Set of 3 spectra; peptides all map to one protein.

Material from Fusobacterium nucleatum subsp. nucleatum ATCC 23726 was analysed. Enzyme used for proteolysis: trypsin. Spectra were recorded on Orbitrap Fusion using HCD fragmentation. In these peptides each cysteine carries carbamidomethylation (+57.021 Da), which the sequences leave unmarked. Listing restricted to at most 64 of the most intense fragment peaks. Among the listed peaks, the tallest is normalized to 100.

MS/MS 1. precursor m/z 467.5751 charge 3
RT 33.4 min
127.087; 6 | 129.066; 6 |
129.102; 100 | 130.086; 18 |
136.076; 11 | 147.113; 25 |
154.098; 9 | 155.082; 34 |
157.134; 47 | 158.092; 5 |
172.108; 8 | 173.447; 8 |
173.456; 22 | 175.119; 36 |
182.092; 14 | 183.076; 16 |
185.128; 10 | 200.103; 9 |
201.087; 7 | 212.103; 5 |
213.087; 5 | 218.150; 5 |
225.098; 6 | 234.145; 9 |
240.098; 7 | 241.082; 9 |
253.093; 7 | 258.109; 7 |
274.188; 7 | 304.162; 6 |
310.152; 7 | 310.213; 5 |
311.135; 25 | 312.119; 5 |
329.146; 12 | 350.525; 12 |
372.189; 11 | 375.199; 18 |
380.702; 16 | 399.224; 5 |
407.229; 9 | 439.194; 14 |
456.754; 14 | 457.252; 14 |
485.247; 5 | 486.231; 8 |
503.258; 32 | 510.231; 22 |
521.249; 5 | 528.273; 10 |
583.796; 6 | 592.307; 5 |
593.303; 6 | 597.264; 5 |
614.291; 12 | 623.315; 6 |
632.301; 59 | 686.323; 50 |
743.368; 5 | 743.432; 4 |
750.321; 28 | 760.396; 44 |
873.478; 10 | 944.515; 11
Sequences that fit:
#1 QAQEAIKEQAER | 99%
Interpreted peaks: 157.134 -> internal AI-28, 158.092 -> y1-17, 172.108 -> a2, 175.119 -> y1, 182.092 -> b2-18, 183.076 -> b2-17, 185.128 -> internal AI, 200.103 -> b2, 201.087 -> internal EA, 240.098 -> internal QE-18, 258.109 -> internal QE, 304.162 -> y2, 310.152 -> b3-18, 311.135 -> b3-17, 329.146 -> internal AQE, 372.189 -> y6-17^2+, 375.199 -> y3, 380.702 -> y6^2+, 439.194 -> b4-18, 485.247 -> y4-18, 486.231 -> y4-17, 503.258 -> y4, 510.231 -> b5-18, 528.273 -> y9-18^2+, 592.307 -> y10-18^2+, 614.291 -> y5-18, 623.315 -> b6-18, 632.301 -> y5, 743.368 -> y6-17, 760.396 -> y6, 873.478 -> y7, 944.515 -> y8

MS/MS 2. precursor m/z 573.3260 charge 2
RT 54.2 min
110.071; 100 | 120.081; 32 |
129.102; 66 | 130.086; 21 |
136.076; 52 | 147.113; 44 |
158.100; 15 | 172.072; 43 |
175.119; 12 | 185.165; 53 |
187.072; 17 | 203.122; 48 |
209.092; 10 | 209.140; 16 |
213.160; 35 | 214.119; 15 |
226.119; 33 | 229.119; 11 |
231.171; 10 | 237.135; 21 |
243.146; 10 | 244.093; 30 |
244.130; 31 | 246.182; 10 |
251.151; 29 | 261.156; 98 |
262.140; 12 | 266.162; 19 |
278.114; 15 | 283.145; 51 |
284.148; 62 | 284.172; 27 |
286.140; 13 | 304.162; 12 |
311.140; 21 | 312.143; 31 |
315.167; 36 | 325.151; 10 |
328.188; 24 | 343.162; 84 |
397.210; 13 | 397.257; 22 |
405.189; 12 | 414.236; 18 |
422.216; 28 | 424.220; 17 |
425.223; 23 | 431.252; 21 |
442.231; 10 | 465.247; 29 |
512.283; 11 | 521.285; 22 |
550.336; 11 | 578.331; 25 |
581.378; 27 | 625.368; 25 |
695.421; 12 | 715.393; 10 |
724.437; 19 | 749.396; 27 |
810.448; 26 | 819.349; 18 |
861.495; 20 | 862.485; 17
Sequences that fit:
#1 NGIHVIDLHK | 99%
Interpreted peaks: 110.071 -> imm H, 129.102 -> y1-18, 130.086 -> y1-17, 147.113 -> y1, 172.072 -> b2, 266.162 -> y2-18, 284.172 -> y2, 328.188 -> internal VID, 397.257 -> y3, 405.189 -> b4-17, 422.216 -> b4, 431.252 -> y7^2+, 465.247 -> internal HVID, 512.283 -> y4, 521.285 -> b5, 625.368 -> y5, 724.437 -> y6, 749.396 -> b7, 861.495 -> y7, 862.485 -> b8

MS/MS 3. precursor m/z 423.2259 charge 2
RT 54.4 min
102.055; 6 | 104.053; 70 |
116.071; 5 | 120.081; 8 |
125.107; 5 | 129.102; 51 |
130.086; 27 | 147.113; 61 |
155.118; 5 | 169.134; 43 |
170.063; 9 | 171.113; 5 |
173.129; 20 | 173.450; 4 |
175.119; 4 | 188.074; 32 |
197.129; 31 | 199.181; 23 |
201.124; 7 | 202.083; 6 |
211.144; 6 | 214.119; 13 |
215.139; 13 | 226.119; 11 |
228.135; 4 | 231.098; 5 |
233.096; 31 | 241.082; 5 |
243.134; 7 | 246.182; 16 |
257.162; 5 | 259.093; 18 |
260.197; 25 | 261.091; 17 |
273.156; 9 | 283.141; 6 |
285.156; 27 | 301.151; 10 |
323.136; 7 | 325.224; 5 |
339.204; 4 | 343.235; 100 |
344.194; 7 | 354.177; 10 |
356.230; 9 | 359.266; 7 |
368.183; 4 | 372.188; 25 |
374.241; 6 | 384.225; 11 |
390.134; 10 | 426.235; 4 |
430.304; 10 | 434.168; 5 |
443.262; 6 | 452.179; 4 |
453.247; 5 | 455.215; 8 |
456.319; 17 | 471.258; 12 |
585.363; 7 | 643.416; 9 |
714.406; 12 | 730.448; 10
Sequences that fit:
#1 MEELPVK | 99%
Interpreted peaks: 102.055 -> imm E, 104.053 -> imm M, 129.102 -> y1-18, 130.086 -> y1-17, 147.113 -> y1, 233.096 -> a2, 246.182 -> y2, 261.091 -> b2, 325.224 -> y3-18, 343.235 -> y3, 390.134 -> b3, 456.319 -> y4, 585.363 -> y5, 714.406 -> y6

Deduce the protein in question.
Small ribosomal subunit protein uS2 (rpsB, Q8RIH7).

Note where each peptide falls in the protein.
NGIHVIDLHK (36-45), QAQEAIKEQAER (75-86), MEELPVK (169-175).

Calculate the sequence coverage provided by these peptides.
29 of the 247 residues, or 12%.